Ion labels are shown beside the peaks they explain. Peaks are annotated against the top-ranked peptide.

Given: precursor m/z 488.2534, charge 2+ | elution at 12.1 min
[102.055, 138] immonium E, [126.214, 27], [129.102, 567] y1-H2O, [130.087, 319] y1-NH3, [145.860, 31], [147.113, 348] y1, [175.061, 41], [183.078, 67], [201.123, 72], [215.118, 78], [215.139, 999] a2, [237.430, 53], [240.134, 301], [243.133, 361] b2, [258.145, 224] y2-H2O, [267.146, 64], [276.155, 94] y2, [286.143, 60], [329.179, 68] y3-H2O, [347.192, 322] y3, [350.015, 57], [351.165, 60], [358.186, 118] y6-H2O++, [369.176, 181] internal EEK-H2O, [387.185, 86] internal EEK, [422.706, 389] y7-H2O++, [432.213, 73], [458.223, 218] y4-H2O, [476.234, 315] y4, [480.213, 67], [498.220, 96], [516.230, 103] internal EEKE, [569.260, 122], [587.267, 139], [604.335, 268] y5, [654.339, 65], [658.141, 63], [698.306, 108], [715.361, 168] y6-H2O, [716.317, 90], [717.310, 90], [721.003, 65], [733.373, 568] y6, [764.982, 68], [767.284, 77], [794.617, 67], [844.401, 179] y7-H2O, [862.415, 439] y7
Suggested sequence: LEEKEAEK
ID confidence: 99%
Modifications: none
Monoisotopic mass: 974.4920 Da
Bond coverage: 7 of 7
Order taken from the database: none

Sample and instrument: Recorded for this sample: run type: standard. Peptide fragmentation: HCD. The peptides are synthetic standards.